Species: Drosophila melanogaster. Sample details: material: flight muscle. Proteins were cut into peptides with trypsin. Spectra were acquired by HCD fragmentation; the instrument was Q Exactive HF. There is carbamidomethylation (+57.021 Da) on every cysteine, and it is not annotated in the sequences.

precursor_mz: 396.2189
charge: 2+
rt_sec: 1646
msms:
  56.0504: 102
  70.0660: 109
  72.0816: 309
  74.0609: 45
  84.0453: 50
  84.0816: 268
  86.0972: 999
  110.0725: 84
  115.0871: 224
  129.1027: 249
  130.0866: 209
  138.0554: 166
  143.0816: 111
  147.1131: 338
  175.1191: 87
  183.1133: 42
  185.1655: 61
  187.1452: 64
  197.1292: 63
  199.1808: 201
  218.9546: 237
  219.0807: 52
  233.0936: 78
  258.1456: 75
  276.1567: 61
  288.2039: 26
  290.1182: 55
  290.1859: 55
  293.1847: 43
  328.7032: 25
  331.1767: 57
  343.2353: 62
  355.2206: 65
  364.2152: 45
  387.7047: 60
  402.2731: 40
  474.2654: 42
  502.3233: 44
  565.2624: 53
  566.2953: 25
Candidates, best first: {"AAM[+15.9949]LLEK": "confident, 98%"}
Molecular formula: C34H62N8O11S; Monoisotopic mass: 790.4259 Da; Cleavages seen: 4 of 6; Order not fixed by the main ion series: none
Assignments: 86.0972 is immonium L/I, 147.1131 is y1, 84.0816 is immonium K-NH3, 129.1027 is y1-H2O, 115.0871 is a2, 130.0866 is y1-NH3, 143.0816 is b2, 258.1456 is y2-H2O, 276.1567 is y2, 387.7047 is precursor-NH3++, 290.1182 is b3, 219.0807 is internal AM[+15.9949], 84.0453 is immonium E-H2O, 502.3233 is y4